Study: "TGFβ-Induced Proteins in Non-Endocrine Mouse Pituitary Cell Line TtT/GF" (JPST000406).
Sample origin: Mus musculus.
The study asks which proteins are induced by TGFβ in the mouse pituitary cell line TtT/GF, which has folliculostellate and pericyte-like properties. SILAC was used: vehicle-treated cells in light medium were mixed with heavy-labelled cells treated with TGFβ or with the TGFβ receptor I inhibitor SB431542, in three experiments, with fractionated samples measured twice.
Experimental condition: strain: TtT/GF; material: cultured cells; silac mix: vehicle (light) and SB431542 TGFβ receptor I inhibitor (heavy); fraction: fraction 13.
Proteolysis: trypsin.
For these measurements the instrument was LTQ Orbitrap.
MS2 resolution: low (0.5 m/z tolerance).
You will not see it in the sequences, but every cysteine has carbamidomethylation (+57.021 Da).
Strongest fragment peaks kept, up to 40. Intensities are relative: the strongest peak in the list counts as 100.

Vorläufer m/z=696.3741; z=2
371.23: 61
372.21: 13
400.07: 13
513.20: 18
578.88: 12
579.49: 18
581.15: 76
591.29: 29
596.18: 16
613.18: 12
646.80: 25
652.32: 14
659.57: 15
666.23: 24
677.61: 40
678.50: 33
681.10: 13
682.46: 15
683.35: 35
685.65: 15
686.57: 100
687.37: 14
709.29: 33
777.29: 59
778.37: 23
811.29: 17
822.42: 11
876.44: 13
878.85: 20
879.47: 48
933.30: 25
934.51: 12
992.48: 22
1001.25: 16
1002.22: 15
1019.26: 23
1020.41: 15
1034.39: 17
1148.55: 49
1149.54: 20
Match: DGQVIGIGAGQQSR(+6) (high)
Modified residues: a heavy SILAC label on R14
Formula: C50[13C]6H96N20O21
Explained intensity: 30%
Backbone bonds with an ion: 6 of 13
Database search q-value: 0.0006
Protein match: Bifunctional purine biosynthesis protein ATIC (Atic, Q9CWJ9)
Residues: 438-451
Assignments: 400.07 -> b4 | 513.20 -> b5 | 581.15 -> y5 | 652.32 -> y6 | 666.23 -> b7-NH3 | 683.35 -> b7 | 709.29 -> y7 | 811.29 -> b9 | 822.42 -> y8 | 879.47 -> y9 | 992.48 -> y10